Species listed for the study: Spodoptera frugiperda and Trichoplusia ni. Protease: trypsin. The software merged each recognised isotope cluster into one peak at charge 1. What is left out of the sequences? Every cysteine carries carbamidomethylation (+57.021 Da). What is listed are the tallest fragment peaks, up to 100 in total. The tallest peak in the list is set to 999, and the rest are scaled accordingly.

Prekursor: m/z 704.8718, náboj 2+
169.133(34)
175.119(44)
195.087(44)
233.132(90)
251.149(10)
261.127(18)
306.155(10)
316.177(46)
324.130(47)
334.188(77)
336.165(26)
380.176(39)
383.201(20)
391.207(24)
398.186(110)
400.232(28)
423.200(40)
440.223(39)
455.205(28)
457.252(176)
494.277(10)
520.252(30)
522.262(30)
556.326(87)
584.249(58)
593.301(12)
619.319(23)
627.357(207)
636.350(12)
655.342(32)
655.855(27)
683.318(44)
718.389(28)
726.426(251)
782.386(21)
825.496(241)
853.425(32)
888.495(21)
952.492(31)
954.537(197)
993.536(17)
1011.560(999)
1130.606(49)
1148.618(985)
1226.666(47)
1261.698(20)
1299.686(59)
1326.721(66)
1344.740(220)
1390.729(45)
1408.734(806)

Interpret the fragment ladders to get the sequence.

The precursor's neutral mass is 1407.729 Da, given m/z 704.8718 and charge 2+.

The y series goes from the C-terminus, and its starting value is water plus a proton (19.018):
y1 175.119: +156.101 = R
y ion 400.232: +225.113 = possibly P + Q
y ion 457.252: +57.020 = G
y ion 556.326: +99.074 = V
y ion 627.357: +71.031 = A
y ion 726.426: +99.069 = V
y ion 825.496: +99.070 = V
y ion 954.537: +129.041 = E
y ion 1011.560: +57.023 = G
y ion 1148.618: +137.058 = H
y ion 1261.698: +113.080 = L/I
Last y ion to MH+: 147.04 = M(+15.99)

b-ion ladder, read starting at the N-terminus, from a single proton (1.007):
b2 261.127: +260.120 = possibly L/I + M(+15.99), or P + Y
b3 398.186: +137.059 = H
b4 455.205: +57.019 = G
b5 584.249: +129.044 = E
b6 683.318: +99.069 = V
b7 782.386: +99.068 = V
b8 853.425: +71.039 = A
b9 952.492: +99.067 = V

Combined: M[Oxidation]LHGEVVAVG{225.113}R. These steps give only the mass of each gap. Any L could be I.

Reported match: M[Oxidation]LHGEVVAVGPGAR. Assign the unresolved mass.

- PGA: calculated 225.111, observed 225.113
Total: 1407.729 Da calculated, 1407.729 Da from the precursor.

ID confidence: 0.99
Assigned peaks:
175.12	y1
400.23	y4
457.25	y5
556.33	y6
627.36	y7
726.43	y8
825.50	y9
954.54	y10
1011.56	y11
1148.62	y12
1261.70	y13
261.13	b2
398.19	b3
455.21	b4
584.25	b5
683.32	b6
782.39	b7
853.43	b8
952.49	b9
383.20	y4-NH3
440.22	y5-NH3
1130.61	y12-H2O
334.19	b3-CH4SO
380.18	b3-H2O
391.21	b4-CH4SO
520.25	b5-CH4SO
619.32	b6-CH4SO
718.39	b7-CH4SO
888.50	b9-CH4SO
233.13	a2
1408.73	parent
195.09	int(HG)
251.15	int(LH)
324.13	int(HGE)
423.20	int(HGEV)